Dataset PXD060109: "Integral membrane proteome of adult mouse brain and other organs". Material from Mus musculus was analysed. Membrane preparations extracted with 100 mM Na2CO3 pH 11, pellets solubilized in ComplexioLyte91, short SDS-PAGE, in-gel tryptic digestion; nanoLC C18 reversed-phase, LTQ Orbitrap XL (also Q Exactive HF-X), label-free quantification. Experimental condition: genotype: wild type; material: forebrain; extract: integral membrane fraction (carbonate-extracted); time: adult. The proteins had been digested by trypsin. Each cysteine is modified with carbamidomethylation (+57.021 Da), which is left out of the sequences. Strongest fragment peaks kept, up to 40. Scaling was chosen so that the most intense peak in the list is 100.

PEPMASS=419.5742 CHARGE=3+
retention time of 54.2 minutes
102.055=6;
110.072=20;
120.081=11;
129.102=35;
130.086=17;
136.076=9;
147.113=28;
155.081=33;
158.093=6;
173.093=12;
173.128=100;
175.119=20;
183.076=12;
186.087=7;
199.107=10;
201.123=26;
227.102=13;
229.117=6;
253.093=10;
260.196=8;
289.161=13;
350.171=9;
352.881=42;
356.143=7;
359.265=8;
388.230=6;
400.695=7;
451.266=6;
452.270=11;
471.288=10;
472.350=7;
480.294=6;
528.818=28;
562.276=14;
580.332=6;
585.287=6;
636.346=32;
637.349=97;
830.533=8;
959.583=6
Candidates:
1. EAPEETKIVIK (99%)
Monoisotopic mass: 1255.7024 Da; Precursor error: -1.3 ppm; Matched intensity: 34%; Cleavages seen: 7 of 10; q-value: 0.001; From protein: Excitatory amino acid transporter 2 (Slc1a2, P43006); Measured neutral mass: 1255.701 Da; Termini: one end was not made by the enzyme
Peak assignments:
- a1, 102.055
- y1-H2O, 129.102
- y1-NH3, 130.086
- y1, 147.113
- a2, 173.093
- b2-H2O, 183.076
- y2, 260.196
- y9^3+, 352.881
- internal PEE, 356.143
- y3, 359.265
- y8-H2O^2+, 471.288
- y4, 472.350
- y8^2+, 480.294
- y9^2+, 528.818
- internal PEETK, 585.287
- y7, 830.533
- y8, 959.583